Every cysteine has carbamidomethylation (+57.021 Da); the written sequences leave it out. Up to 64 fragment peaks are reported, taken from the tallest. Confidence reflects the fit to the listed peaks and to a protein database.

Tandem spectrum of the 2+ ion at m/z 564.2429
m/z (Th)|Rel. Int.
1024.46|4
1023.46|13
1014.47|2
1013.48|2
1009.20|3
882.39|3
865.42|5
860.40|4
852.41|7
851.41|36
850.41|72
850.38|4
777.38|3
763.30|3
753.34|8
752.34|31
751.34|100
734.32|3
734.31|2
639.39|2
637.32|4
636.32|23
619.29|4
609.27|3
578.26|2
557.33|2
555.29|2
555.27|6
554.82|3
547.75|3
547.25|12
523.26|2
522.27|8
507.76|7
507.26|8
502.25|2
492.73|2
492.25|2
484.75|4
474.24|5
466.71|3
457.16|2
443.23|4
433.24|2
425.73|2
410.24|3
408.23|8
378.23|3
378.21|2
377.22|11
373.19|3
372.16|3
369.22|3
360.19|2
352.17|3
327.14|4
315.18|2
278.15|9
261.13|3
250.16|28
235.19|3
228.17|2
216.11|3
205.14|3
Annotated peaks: 250.16 (a2) | 261.13 (b2-NH3) | 278.15 (b2) | 360.19 (b3-NH3) | 377.22 (b3) | 378.21 (b3 13C) | 408.23 (y3) | 474.24 (b4-H2O) | 492.25 (b4) | 522.27 (y4) | 523.26 (y4 13C) | 578.26 (a5) | 619.29 (y5-NH3) | 636.32 (y5) | 637.32 (y5 13C) | 734.32 (y6-NH3) | 751.34 (y6) | 752.34 (y6 13C) | 850.41 (y7) | 851.41 (y7 13C) | 1013.48 (y8)
Interpretation: NYVDNNCTK (confidence 0.99)
Modifications: only the fixed ones
Explained intensity: 68%
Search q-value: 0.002
Protein's organism: Saccharomyces cerevisiae
Cleavage: one end was not made by the enzyme
Residues the ladder does not order: C7-K9

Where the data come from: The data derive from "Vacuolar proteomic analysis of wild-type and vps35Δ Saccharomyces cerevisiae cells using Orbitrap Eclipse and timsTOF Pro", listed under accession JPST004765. The sample derives from Saccharomyces cerevisiae. Recorded for this sample: strain: BY4741; material: isolated vacuoles; genotype: vps35 deletion; time: stationary phase. The enzyme used for digestion was trypsin. Fragment m/z values are accurate only to about 0.5.